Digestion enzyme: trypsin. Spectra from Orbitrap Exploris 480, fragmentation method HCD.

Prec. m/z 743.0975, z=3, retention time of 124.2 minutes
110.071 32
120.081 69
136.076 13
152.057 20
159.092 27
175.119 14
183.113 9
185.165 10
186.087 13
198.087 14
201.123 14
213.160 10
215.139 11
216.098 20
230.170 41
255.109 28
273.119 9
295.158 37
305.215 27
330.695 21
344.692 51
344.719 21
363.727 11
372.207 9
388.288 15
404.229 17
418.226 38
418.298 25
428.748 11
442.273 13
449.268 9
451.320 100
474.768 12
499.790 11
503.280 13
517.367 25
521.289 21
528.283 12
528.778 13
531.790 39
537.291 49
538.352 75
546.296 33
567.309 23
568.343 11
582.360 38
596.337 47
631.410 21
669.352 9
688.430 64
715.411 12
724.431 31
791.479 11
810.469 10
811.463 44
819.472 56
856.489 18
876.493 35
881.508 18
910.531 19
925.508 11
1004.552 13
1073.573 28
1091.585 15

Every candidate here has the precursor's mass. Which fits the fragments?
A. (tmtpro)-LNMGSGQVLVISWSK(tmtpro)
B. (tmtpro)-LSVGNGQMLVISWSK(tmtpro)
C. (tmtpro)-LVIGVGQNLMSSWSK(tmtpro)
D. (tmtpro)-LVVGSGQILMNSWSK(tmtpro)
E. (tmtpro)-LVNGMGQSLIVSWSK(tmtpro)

(tmtpro)-LVNGMGQSLIVSWSK(tmtpro), labeled E. Ion matches (b and y): 6 for A, 6 for B, 6 for C, 8 for D and 13 for E.

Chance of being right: 0.99
Interpreted peaks: 451.320 -> y1 +K(tmtpro); 538.352 -> y2 +S; 724.431 -> y3 +W; 811.463 -> y4 +S; 910.531 -> y5 +V; 418.298 -> b1 +(tmtpro)-L; 517.367 -> b2 +V; 631.410 -> b3 +N; 688.430 -> b4 +G; 819.472 -> b5 +M; 876.493 -> b6 +G; 1004.552 -> b7 +Q; 1091.585 -> b8 +S; 1073.573 -> b8-H2O; 791.479 -> a5; 255.109 -> GQS-H2O internal; 273.119 -> GQS internal; 159.092 -> immonium W; 305.215 -> tag ion